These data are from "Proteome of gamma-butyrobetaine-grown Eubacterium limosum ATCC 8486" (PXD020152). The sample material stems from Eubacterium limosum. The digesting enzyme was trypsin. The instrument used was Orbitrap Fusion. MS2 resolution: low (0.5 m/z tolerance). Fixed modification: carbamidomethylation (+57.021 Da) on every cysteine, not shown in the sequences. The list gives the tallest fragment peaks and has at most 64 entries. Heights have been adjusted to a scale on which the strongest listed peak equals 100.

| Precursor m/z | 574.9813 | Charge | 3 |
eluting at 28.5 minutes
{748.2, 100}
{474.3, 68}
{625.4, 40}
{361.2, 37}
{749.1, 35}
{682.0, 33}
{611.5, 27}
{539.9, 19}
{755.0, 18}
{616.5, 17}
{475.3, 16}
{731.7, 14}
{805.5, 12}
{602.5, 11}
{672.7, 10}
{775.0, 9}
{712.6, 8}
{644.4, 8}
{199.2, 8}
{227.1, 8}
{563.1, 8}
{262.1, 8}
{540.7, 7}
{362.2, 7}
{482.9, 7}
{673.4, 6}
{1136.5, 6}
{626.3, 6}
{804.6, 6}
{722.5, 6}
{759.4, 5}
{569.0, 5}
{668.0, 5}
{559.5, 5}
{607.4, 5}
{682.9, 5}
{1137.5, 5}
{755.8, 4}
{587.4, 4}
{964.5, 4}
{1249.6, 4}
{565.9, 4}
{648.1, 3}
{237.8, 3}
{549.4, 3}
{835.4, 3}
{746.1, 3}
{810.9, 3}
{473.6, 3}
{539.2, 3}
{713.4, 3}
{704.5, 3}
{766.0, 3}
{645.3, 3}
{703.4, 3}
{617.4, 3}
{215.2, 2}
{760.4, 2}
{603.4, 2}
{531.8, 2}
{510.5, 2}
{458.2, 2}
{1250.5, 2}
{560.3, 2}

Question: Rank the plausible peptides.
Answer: ITDKLTYEDGILVSR (prob. 0.99)

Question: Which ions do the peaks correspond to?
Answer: [(215.2, "b2"), (237.8, "y4^2"), (262.1, "y2"), (361.2, "y3"), (362.2, "y3 13C"), (458.2, "b4"), (474.3, "y4"), (475.3, "y4 13C"), (482.9, "b8^2"), (587.4, "y5"), (616.5, "b11-H2O^2"), (625.4, "b11^2"), (644.4, "y6"), (645.3, "y6 13C"), (682.0, "b12^2"), (731.7, "b13^2"), (755.0, "y13^2"), (759.4, "y7"), (760.4, "y7 13C"), (775.0, "b14^2"), (805.5, "y14^2"), (835.4, "b7"), (964.5, "b8"), (1136.5, "b10"), (1137.5, "b10 13C"), (1249.6, "b11"), (1250.5, "b11 13C")]

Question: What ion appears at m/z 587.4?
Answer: Ion y5 is the peak at m/z 587.4: the last 5 residues (ILVSR), charge 1+.